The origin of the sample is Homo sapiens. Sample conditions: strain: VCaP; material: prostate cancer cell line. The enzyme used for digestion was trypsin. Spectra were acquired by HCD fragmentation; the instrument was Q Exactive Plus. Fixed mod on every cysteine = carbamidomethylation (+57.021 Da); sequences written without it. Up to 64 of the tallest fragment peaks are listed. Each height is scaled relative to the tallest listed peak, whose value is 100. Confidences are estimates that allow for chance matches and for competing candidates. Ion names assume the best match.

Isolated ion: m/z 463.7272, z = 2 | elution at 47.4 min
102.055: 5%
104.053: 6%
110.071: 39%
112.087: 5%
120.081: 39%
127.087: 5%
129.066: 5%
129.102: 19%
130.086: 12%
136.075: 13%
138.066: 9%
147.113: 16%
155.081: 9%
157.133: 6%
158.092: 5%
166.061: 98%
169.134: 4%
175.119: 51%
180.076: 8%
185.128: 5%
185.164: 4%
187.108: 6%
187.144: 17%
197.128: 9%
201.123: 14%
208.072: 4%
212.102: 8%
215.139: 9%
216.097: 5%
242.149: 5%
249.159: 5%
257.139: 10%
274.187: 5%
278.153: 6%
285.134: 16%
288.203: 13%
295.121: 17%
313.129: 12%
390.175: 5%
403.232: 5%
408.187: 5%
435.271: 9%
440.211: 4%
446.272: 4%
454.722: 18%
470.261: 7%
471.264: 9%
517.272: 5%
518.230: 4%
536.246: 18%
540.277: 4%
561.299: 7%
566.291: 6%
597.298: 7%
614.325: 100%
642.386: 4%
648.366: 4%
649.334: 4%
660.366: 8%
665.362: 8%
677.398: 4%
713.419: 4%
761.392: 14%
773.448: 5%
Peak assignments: 110.071 -> imm(H); 112.087 -> imm(R-17); 120.081 -> imm(F); 138.066 -> a1; 158.092 -> y1-17; 166.061 -> b1; 175.119 -> y1; 212.102 -> internal-PN; 285.134 -> a2; 295.121 -> b2-18; 313.129 -> b2; 403.232 -> y3; 440.211 -> internal-PNID; 454.722 -> precursor-18^2; 517.272 -> y4; 597.298 -> y5-17; 614.325 -> y5; 761.392 -> y6
Interpretation: (fo)-HFPNIDR [strong]
Mods: formylation on the N-terminus
Elemental formula: C41H59N13O12
Share of listed intensity explained: 57%
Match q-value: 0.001
Species: Homo sapiens
Order taken from the database: I5-D6